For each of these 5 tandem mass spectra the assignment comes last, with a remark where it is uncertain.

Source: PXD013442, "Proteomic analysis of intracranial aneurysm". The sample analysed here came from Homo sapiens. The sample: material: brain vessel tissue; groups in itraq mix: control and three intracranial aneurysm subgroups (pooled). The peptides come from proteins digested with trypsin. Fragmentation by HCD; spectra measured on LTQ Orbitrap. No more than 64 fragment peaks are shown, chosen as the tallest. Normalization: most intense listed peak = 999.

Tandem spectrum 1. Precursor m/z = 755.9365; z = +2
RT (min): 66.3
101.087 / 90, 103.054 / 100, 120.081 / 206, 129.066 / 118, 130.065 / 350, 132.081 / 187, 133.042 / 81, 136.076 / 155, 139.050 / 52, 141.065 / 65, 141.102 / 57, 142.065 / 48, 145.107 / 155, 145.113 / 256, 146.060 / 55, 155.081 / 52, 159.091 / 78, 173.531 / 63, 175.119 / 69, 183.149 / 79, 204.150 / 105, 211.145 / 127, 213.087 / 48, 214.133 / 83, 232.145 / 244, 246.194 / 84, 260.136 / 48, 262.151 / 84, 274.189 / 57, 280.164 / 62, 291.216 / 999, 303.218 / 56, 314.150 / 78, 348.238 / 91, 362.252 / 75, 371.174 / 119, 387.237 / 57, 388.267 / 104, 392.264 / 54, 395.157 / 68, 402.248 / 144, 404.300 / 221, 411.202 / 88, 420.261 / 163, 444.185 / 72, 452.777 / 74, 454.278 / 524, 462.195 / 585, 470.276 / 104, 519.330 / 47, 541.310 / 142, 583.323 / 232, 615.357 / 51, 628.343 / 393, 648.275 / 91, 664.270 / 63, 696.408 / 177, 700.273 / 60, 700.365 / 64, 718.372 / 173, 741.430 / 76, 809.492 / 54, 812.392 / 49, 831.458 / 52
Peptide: (itraq4)-SVPLC(cam)ILYEK(itraq4) at M+1 (confidence 0.99)
Formula: C64[13C]6H116N14[15N]2O18S
Protein: Protein-glutamine gamma-glutamyltransferase 2 (TGM2, P21980)
Fragment annotation:
101.087 / 90 <n/a>, 103.054 / 100 <n/a>, 120.081 / 206 <n/a>, 129.066 / 118 <n/a>, 130.065 / 350 <n/a>, 132.081 / 187 <n/a>, 133.042 / 81 <Imm-C(cam)>, 136.076 / 155 <Imm-Y>, 139.050 / 52 <n/a>, 141.065 / 65 <n/a>, 141.102 / 57 <n/a>, 142.065 / 48 <n/a>, 145.107 / 155 <n/a>, 145.113 / 256 <n/a>, 146.060 / 55 <n/a>, 155.081 / 52 <n/a>, 159.091 / 78 <n/a>, 173.531 / 63 <n/a>, 175.119 / 69 <n/a>, 183.149 / 79 <n/a>, 204.150 / 105 <a_1>, 211.145 / 127 <n/a>, 213.087 / 48 <n/a>, 214.133 / 83 <n/a>, 232.145 / 244 <b_1>, 246.194 / 84 <n/a>, 260.136 / 48 <n/a>, 262.151 / 84 <n/a>, 274.189 / 57 <y_1-NH3>, 280.164 / 62 <n/a>, 291.216 / 999 <y_1>, 303.218 / 56 <a_2>, 314.150 / 78 <n/a>, 348.238 / 91 <n/a>, 362.252 / 75 <n/a>, 371.174 / 119 <int. PLC(cam)>, 387.237 / 57 <n/a>, 388.267 / 104 <n/a>, 392.264 / 54 <n/a>, 395.157 / 68 <n/a>, 402.248 / 144 <y_2-H2O>, 404.300 / 221 <n/a>, 411.202 / 88 <n/a>, 420.261 / 163 <y_2>, 444.185 / 72 <n/a>, 452.777 / 74 <n/a>, 454.278 / 524 <n/a>, 462.195 / 585 <n/a>, 470.276 / 104 <n/a>, 519.330 / 47 <n/a>, 541.310 / 142 <n/a>, 583.323 / 232 <y_3>, 615.357 / 51 <n/a>, 628.343 / 393 <n/a>, 648.275 / 91 <n/a>, 664.270 / 63 <n/a>, 696.408 / 177 <y_4>, 700.273 / 60 <n/a>, 700.365 / 64 <n/a>, 718.372 / 173 <n/a>, 741.430 / 76 <n/a>, 809.492 / 54 <y_5>, 812.392 / 49 <n/a>, 831.458 / 52 <n/a>

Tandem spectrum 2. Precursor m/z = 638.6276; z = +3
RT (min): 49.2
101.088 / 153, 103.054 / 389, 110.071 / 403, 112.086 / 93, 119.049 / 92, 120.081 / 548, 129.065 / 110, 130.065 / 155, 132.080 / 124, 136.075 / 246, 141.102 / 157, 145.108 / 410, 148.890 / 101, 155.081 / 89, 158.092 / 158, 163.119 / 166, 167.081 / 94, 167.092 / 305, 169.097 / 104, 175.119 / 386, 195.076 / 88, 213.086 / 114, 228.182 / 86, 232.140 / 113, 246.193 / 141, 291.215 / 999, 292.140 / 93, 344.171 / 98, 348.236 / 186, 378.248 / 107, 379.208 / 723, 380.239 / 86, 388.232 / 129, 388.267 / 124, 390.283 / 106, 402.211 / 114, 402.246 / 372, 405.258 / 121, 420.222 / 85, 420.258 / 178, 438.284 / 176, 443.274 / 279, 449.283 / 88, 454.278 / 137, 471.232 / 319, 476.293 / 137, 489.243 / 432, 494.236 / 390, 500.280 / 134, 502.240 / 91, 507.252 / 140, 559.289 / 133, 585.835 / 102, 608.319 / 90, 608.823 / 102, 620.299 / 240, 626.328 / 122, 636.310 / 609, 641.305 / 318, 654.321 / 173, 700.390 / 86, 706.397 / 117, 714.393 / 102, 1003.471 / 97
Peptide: (itraq4)-STSSFPC(cam)PAGHFN(deam)GFR (confidence 0.99)
Formula: C82[13C]3H120N23[15N]O25S
Precursor error: -2.0 ppm
Protein: Galectin-3-binding protein (LGALS3BP, Q08380)
Fragment annotation:
101.088 / 153 <n/a>, 103.054 / 389 <n/a>, 110.071 / 403 <Imm-H>, 112.086 / 93 <Imm-R-NH3>, 119.049 / 92 <n/a>, 120.081 / 548 <Imm-F>, 129.065 / 110 <n/a>, 130.065 / 155 <n/a>, 132.080 / 124 <n/a>, 136.075 / 246 <n/a>, 141.102 / 157 <n/a>, 145.108 / 410 <cleaved tag>, 148.890 / 101 <n/a>, 155.081 / 89 <n/a>, 158.092 / 158 <y_1-NH3>, 163.119 / 166 <n/a>, 167.081 / 94 <n/a>, 167.092 / 305 <n/a>, 169.097 / 104 <n/a>, 175.119 / 386 <y_1>, 195.076 / 88 <n/a>, 213.086 / 114 <n/a>, 228.182 / 86 <n/a>, 232.140 / 113 <b_1>, 246.193 / 141 <n/a>, 291.215 / 999 <n/a>, 292.140 / 93 <n/a>, 344.171 / 98 <n/a>, 348.236 / 186 <n/a>, 378.248 / 107 <n/a>, 379.208 / 723 <y_3>, 380.239 / 86 <n/a>, 388.232 / 129 <n/a>, 388.267 / 124 <n/a>, 390.283 / 106 <n/a>, 402.211 / 114 <b_3-H2O>, 402.246 / 372 <n/a>, 405.258 / 121 <n/a>, 420.222 / 85 <b_3>, 420.258 / 178 <n/a>, 438.284 / 176 <n/a>, 443.274 / 279 <n/a>, 449.283 / 88 <n/a>, 454.278 / 137 <n/a>, 471.232 / 319 <n/a>, 476.293 / 137 <n/a>, 489.243 / 432 <b_4-H2O>, 494.236 / 390 <y_4>, 500.280 / 134 <n/a>, 502.240 / 91 <y_9++>, 507.252 / 140 <b_4>, 559.289 / 133 <n/a>, 585.835 / 102 <n/a>, 608.319 / 90 <n/a>, 608.823 / 102 <n/a>, 620.299 / 240 <n/a>, 626.328 / 122 <a_5>, 636.310 / 609 <b_5-H2O>, 641.305 / 318 <y_5>, 654.321 / 173 <b_5>, 700.390 / 86 <n/a>, 706.397 / 117 <n/a>, 714.393 / 102 <n/a>, 1003.471 / 97 <y_9>

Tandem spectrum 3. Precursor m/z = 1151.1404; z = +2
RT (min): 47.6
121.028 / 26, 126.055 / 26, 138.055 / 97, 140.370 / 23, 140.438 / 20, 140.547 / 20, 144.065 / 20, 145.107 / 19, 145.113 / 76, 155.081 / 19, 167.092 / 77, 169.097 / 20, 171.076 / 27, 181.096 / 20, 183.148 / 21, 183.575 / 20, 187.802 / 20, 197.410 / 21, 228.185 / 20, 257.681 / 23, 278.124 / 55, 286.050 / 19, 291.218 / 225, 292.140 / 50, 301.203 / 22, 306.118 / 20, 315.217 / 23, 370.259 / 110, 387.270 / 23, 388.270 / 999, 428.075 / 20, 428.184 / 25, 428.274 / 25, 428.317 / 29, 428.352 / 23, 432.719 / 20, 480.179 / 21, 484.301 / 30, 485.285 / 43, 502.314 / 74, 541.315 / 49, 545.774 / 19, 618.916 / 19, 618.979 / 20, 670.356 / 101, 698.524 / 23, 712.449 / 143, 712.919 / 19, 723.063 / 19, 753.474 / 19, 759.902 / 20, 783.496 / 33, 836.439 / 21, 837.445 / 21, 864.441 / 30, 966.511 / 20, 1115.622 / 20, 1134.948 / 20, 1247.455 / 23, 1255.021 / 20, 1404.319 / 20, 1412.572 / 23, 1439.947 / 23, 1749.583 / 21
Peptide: (itraq4)-VAPEEH(cam)PTLLTEAPLNPK(itraq4) (confidence 0.75); or another sequence or form (confidence 0.25)
Fragment annotation:
121.028 / 26 <n/a>, 126.055 / 26 <n/a>, 138.055 / 97 <n/a>, 140.370 / 23 <n/a>, 140.438 / 20 <n/a>, 140.547 / 20 <n/a>, 144.065 / 20 <n/a>, 145.107 / 19 <n/a>, 145.113 / 76 <n/a>, 155.081 / 19 <n/a>, 167.092 / 77 <n/a>, 169.097 / 20 <int. AP>, 171.076 / 27 <n/a>, 181.096 / 20 <n/a>, 183.148 / 21 <n/a>, 183.575 / 20 <n/a>, 187.802 / 20 <n/a>, 197.410 / 21 <n/a>, 228.185 / 20 <n/a>, 257.681 / 23 <n/a>, 278.124 / 55 <n/a>, 286.050 / 19 <n/a>, 291.218 / 225 <y_1>, 292.140 / 50 <int. H(cam)P>, 301.203 / 22 <n/a>, 306.118 / 20 <n/a>, 315.217 / 23 <b_2>, 370.259 / 110 <y_2-H2O>, 387.270 / 23 <n/a>, 388.270 / 999 <y_2>, 428.075 / 20 <n/a>, 428.184 / 25 <n/a>, 428.274 / 25 <n/a>, 428.317 / 29 <n/a>, 428.352 / 23 <n/a>, 432.719 / 20 <n/a>, 480.179 / 21 <n/a>, 484.301 / 30 <y_3-H2O>, 485.285 / 43 <y_3-NH3>, 502.314 / 74 <y_3>, 541.315 / 49 <b_4>, 545.774 / 19 <n/a>, 618.916 / 19 <n/a>, 618.979 / 20 <n/a>, 670.356 / 101 <b_5>, 698.524 / 23 <n/a>, 712.449 / 143 <y_5>, 712.919 / 19 <n/a>, 723.063 / 19 <n/a>, 753.474 / 19 <n/a>, 759.902 / 20 <b_12++>, 783.496 / 33 <y_6>, 836.439 / 21 <a_6>, 837.445 / 21 <a_6 13C>, 864.441 / 30 <b_6>, 966.511 / 20 <n/a>, 1115.622 / 20 <n/a>, 1134.948 / 20 <n/a>, 1247.455 / 23 <n/a>, 1255.021 / 20 <n/a>, 1404.319 / 20 <n/a>, 1412.572 / 23 <n/a>, 1439.947 / 23 <n/a>, 1749.583 / 21 <n/a>

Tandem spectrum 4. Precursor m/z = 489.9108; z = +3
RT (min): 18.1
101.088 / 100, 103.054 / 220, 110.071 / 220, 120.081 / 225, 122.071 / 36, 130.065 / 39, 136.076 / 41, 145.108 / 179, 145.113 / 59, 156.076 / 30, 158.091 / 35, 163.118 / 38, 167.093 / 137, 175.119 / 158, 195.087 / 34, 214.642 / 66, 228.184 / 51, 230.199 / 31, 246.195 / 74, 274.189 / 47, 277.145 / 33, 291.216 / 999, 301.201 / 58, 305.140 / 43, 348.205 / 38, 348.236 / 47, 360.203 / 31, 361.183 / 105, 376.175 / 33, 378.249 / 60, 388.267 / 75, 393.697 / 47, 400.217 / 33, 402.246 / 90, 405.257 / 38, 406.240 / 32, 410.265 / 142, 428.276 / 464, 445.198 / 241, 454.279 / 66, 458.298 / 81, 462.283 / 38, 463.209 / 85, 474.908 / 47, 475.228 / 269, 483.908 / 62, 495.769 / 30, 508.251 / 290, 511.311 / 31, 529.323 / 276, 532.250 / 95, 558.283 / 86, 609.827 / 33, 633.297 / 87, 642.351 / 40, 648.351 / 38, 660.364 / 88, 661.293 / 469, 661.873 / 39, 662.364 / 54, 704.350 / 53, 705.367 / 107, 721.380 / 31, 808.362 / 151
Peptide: (itraq4)-SQN(deam)GEFMTHK(itraq4) (confidence 0.90); or (itraq4)-SQ(deam)NGEFMTHK(itraq4) (confidence 0.05)
Too few site-determining ions to place the modification firmly.
Formula: C57[13C]6H98N16[15N]2O20S
Precursor error: +2.6 ppm
Protein: Caldesmon (CALD1, Q05682)
Fragment annotation for the leading candidate:
101.088 / 100 <n/a>, 103.054 / 220 <n/a>, 110.071 / 220 <Imm-H>, 120.081 / 225 <Imm-F>, 122.071 / 36 <n/a>, 130.065 / 39 <n/a>, 136.076 / 41 <n/a>, 145.108 / 179 <n/a>, 145.113 / 59 <n/a>, 156.076 / 30 <n/a>, 158.091 / 35 <n/a>, 163.118 / 38 <n/a>, 167.093 / 137 <n/a>, 175.119 / 158 <n/a>, 195.087 / 34 <n/a>, 214.642 / 66 <y_2++>, 228.184 / 51 <n/a>, 230.199 / 31 <n/a>, 246.195 / 74 <n/a>, 274.189 / 47 <y_1-NH3>, 277.145 / 33 <n/a>, 291.216 / 999 <y_1>, 301.201 / 58 <n/a>, 305.140 / 43 <n/a>, 348.205 / 38 <n/a>, 348.236 / 47 <n/a>, 360.203 / 31 <b_2>, 361.183 / 105 <n/a>, 376.175 / 33 <n/a>, 378.249 / 60 <n/a>, 388.267 / 75 <n/a>, 393.697 / 47 <n/a>, 400.217 / 33 <n/a>, 402.246 / 90 <n/a>, 405.257 / 38 <n/a>, 406.240 / 32 <n/a>, 410.265 / 142 <y_2-H2O>, 428.276 / 464 <y_2>, 445.198 / 241 <n/a>, 454.279 / 66 <n/a>, 458.298 / 81 <n/a>, 462.283 / 38 <n/a>, 463.209 / 85 <n/a>, 474.908 / 47 <n/a>, 475.228 / 269 <b_3>, 483.908 / 62 <precursor-H2O+++>, 495.769 / 30 <n/a>, 508.251 / 290 <n/a>, 511.311 / 31 <y_3-H2O>, 529.323 / 276 <y_3>, 532.250 / 95 <b_4>, 558.283 / 86 <n/a>, 609.827 / 33 <n/a>, 633.297 / 87 <a_5>, 642.351 / 40 <y_4-H2O>, 648.351 / 38 <n/a>, 660.364 / 88 <y_4>, 661.293 / 469 <b_5>, 661.873 / 39 <n/a>, 662.364 / 54 <n/a>, 704.350 / 53 <n/a>, 705.367 / 107 <n/a>, 721.380 / 31 <n/a>, 808.362 / 151 <b_6>

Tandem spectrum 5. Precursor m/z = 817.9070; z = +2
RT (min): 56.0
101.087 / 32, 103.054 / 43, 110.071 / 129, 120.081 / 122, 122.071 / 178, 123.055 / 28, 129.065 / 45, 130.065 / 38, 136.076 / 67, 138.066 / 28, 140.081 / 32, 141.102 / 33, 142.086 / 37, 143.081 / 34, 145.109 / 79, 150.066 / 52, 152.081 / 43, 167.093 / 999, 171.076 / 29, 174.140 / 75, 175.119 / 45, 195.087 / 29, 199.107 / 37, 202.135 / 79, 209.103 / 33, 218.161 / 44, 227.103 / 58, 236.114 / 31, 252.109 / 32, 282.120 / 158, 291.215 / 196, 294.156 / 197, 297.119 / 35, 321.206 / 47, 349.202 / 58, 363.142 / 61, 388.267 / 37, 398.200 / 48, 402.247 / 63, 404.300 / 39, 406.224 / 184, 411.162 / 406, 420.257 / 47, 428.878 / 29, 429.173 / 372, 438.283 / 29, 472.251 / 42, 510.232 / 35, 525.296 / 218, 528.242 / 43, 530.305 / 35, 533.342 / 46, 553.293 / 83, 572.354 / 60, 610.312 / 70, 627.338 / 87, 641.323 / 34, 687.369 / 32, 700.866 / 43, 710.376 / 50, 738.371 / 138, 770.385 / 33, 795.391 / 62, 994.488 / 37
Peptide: (itraq4)-GFGFGQGAGALVH(cam)SE (confidence 0.75); or another sequence or form (confidence 0.25)
Fragment annotation:
101.087 / 32 <n/a>, 103.054 / 43 <n/a>, 110.071 / 129 <Imm-H>, 120.081 / 122 <Imm-F>, 122.071 / 178 <n/a>, 123.055 / 28 <n/a>, 129.065 / 45 <n/a>, 130.065 / 38 <n/a>, 136.076 / 67 <n/a>, 138.066 / 28 <n/a>, 140.081 / 32 <n/a>, 141.102 / 33 <n/a>, 142.086 / 37 <n/a>, 143.081 / 34 <n/a>, 145.109 / 79 <cleaved tag>, 150.066 / 52 <n/a>, 152.081 / 43 <n/a>, 167.093 / 999 <n/a>, 171.076 / 29 <n/a>, 174.140 / 75 <n/a>, 175.119 / 45 <n/a>, 195.087 / 29 <n/a>, 199.107 / 37 <n/a>, 202.135 / 79 <n/a>, 209.103 / 33 <n/a>, 218.161 / 44 <n/a>, 227.103 / 58 <n/a>, 236.114 / 31 <n/a>, 252.109 / 32 <n/a>, 282.120 / 158 <n/a>, 291.215 / 196 <n/a>, 294.156 / 197 <n/a>, 297.119 / 35 <n/a>, 321.206 / 47 <a_2>, 349.202 / 58 <b_2>, 363.142 / 61 <n/a>, 388.267 / 37 <n/a>, 398.200 / 48 <n/a>, 402.247 / 63 <n/a>, 404.300 / 39 <n/a>, 406.224 / 184 <b_3>, 411.162 / 406 <y_3-H2O>, 420.257 / 47 <n/a>, 428.878 / 29 <n/a>, 429.173 / 372 <y_3>, 438.283 / 29 <n/a>, 472.251 / 42 <n/a>, 510.232 / 35 <y_4-H2O>, 525.296 / 218 <a_4>, 528.242 / 43 <y_4>, 530.305 / 35 <n/a>, 533.342 / 46 <n/a>, 553.293 / 83 <b_4>, 572.354 / 60 <n/a>, 610.312 / 70 <b_5>, 627.338 / 87 <n/a>, 641.323 / 34 <y_5>, 687.369 / 32 <n/a>, 700.866 / 43 <b_13++>, 710.376 / 50 <a_6>, 738.371 / 138 <b_6>, 770.385 / 33 <n/a>, 795.391 / 62 <b_7>, 994.488 / 37 <b_10>